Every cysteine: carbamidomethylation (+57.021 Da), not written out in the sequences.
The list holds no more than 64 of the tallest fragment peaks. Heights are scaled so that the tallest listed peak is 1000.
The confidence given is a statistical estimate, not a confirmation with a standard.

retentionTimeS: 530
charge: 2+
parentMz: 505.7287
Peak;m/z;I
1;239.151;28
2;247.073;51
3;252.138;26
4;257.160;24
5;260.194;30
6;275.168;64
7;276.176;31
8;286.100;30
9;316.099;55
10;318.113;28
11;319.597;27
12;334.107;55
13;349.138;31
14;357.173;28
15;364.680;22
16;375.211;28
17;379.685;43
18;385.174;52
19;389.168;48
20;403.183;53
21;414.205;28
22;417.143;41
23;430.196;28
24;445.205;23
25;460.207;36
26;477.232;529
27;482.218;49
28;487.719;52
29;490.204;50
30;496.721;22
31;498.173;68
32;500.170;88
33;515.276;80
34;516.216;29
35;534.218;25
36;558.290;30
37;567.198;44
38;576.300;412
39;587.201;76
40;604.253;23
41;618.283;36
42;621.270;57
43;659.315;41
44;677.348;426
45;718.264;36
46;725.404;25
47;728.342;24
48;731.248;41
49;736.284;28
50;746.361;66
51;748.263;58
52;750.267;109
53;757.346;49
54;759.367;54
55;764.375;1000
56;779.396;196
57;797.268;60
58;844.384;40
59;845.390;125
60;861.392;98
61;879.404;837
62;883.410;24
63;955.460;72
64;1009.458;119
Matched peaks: y2 +QK (275.168); y4 +SD (477.232); y5 +V (576.300); y6 +T (677.348); y7 +S (764.375); y8 +D (879.404); b2 +MD (247.073); b3 +S (334.107); b5 +TV (534.218); b7 +SD (736.284); y2-H2O (257.160); y4-NH3 (460.207); y5-H2O (558.290); y7-H2O (746.361); y8-H2O (861.392); b3-H2O (316.099); b4-H2O (417.143); b5-H2O (516.216); b7-H2O (718.264); prec-H2O++ (496.721); DSTV internal (403.183); VSDQ internal (430.196)
Call: MDSTVSDQK (confidence 99%)
Modifications: none
Elemental formula: C39H67N11O18S
Monoisotopic mass: 1009.4386 Da
Mass error: +4.2 ppm
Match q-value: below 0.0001
Neutral mass: 1009.443 Da
Order not shown by the fragments: S6-D7, Q8-K9

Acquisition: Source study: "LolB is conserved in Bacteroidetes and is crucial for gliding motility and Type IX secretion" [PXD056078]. The sample originates from Flavobacterium johnsoniae. The protein sample was treated with trypsin for digestion. The spectra were recorded on timsTOF Pro.